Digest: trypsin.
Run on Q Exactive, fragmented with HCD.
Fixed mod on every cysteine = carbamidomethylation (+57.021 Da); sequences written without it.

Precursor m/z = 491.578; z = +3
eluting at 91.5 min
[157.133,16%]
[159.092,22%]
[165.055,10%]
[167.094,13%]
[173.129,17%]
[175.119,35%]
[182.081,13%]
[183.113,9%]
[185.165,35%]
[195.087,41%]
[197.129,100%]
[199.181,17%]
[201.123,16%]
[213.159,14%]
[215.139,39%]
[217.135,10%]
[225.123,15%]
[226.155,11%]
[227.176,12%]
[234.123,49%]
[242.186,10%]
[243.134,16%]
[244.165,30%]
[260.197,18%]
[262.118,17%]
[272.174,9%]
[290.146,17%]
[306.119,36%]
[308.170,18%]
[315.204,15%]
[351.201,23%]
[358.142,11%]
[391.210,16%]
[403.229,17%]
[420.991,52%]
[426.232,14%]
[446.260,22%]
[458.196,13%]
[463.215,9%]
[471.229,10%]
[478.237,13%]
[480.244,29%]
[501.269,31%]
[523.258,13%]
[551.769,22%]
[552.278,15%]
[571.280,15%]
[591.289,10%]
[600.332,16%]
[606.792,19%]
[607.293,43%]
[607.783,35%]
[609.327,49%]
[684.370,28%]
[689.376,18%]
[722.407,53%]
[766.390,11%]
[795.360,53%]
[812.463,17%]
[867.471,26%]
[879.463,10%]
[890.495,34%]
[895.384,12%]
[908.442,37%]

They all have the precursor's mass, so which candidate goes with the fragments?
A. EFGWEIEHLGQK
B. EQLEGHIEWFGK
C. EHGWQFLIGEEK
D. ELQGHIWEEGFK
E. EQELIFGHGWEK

D, that is, ELQGHIWEEGFK.

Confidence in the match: 99%
Marked peaks: 351.201 [y3] | 480.244 [y4] | 795.360 [y6] | 908.442 [y7] | 523.258 [y8++] | 551.769 [y9++] | 243.134 [b2] | 463.215 [y4-NH3] | 606.792 [y10-H2O++] | 607.293 [y10-NH3++] | 225.123 [b2-H2O] | 215.139 [a2] | 308.170 [int. GHI] | 159.092 [imm(W)]